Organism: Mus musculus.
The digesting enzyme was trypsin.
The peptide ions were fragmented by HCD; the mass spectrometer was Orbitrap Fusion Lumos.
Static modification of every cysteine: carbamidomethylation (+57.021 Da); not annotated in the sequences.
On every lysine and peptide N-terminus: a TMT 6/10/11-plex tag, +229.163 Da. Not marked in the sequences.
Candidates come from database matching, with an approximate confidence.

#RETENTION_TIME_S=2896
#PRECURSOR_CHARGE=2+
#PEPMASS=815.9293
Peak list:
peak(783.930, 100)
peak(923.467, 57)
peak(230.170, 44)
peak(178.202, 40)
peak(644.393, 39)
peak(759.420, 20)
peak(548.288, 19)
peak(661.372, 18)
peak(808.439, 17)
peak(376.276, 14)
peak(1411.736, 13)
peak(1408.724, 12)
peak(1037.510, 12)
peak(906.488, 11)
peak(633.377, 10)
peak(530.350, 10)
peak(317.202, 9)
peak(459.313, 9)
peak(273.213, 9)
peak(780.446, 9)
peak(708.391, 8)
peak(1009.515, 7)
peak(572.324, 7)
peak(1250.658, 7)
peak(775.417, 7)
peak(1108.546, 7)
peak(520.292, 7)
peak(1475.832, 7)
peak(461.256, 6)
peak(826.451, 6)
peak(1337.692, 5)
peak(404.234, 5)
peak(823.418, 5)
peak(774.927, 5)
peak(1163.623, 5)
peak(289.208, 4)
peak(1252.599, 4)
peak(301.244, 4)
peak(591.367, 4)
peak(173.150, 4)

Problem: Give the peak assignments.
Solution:
376.28 y1
708.39 y4
823.42 y5
317.20 b1
404.23 b2
461.26 b3
548.29 b4
661.37 b5
808.44 b6
923.47 b7
1037.51 b8
1108.55 b9
459.31 y2-CH4SO
530.35 y3-CH4SO
644.39 y4-CH4SO
759.42 y5-CH4SO
906.49 y6-CH4SO
1163.62 y9-CH4SO
1250.66 y10-CH4SO
289.21 a1
520.29 a4
633.38 a5
780.45 a6
1009.52 a8
783.93 precursor-CH4SO(2+)
230.17 cleaved tag

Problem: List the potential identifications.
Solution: SSGSLFN[Deamidated]NAM[Oxidation]K 0.99

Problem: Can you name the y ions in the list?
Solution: y1, y4 and y5.

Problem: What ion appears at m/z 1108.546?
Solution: The annotation at m/z 1108.546 is b9, which stands for the first 9 residues (SSGSLFNNA), charge 1+.